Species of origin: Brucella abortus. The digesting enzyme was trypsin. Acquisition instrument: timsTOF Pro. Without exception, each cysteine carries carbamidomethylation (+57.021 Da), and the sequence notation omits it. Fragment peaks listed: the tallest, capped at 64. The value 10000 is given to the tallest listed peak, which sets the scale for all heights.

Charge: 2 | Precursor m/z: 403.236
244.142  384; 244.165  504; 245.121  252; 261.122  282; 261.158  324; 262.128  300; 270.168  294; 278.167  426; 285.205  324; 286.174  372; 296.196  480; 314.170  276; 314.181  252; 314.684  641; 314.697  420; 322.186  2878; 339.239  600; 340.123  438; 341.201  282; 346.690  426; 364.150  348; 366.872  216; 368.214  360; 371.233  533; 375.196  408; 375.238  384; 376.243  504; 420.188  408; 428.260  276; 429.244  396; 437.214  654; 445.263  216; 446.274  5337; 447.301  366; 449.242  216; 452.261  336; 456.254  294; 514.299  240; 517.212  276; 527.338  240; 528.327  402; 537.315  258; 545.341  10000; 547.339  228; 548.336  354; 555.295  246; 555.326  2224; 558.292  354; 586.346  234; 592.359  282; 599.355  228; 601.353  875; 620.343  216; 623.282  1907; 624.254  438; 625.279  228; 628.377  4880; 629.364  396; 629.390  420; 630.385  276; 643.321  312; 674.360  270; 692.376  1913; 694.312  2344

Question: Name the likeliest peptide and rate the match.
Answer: {"LM(+15.99)VALSR": "highly likely"}

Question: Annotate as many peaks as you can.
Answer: y5 545.341; y4 446.274; y6-CH4SO 628.377; y6 692.376; precursor-CH4SO++ 371.233; b3-CH4SO 296.196; y6++ 346.690; y4-NH3 429.244; y2-H2O 244.142; y3 375.238; b2 261.122; y4-H2O 428.260; y6-H2O 674.360; y2-NH3 245.121; y5-H2O 527.338

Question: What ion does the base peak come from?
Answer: The m/z 545.341 peak is y5, meaning the last 5 residues (VALSR), charge 1+.

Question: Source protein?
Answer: Corrinoid adenosyltransferase (BruAb1_1951, Q57AS9), residues 145 to 151.

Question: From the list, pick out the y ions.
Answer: y3, y4, y5 and y6.